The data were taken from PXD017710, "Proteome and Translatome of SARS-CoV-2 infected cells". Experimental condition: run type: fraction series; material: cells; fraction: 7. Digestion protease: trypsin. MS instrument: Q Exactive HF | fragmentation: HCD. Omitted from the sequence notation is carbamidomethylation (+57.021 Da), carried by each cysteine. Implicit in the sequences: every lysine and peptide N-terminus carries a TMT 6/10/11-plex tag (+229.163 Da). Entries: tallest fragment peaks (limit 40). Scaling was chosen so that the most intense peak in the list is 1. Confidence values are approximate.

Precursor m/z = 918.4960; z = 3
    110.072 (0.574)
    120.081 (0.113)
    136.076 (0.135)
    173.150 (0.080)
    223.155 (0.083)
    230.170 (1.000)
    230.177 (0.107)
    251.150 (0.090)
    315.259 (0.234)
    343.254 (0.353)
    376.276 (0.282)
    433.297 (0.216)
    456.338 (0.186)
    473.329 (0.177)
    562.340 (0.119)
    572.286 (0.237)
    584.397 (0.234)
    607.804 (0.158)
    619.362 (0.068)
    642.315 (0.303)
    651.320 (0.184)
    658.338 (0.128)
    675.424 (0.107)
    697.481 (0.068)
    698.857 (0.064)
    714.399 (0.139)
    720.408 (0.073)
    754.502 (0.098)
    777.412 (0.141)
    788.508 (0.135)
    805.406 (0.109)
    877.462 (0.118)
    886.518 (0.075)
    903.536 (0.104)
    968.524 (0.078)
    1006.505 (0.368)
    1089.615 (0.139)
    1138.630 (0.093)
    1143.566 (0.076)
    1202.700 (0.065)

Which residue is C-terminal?
Lysine, i.e. K.

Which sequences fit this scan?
{"LNEQYEHASIHLWDLLEGK": "99%"}

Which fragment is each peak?
- 376.276: y1
- 433.297: y2
- 562.340: y3
- 675.424: y4
- 788.508: y5
- 903.536: y6
- 1089.615: y7
- 1202.700: y8
- 343.254: b1
- 714.399: b4
- 877.462: b5
- 1006.505: b6
- 1143.566: b7
- 572.286: b7²⁺
- 607.804: b8²⁺
- 651.320: b9²⁺
- 642.315: b9-H2O²⁺
- 698.857: b10-H2O²⁺
- 315.259: a1
- 223.155: int IH-CO
- 251.150: int IH
- 110.072: H immonium
- 136.076: Y immonium
- 230.170: cleaved tag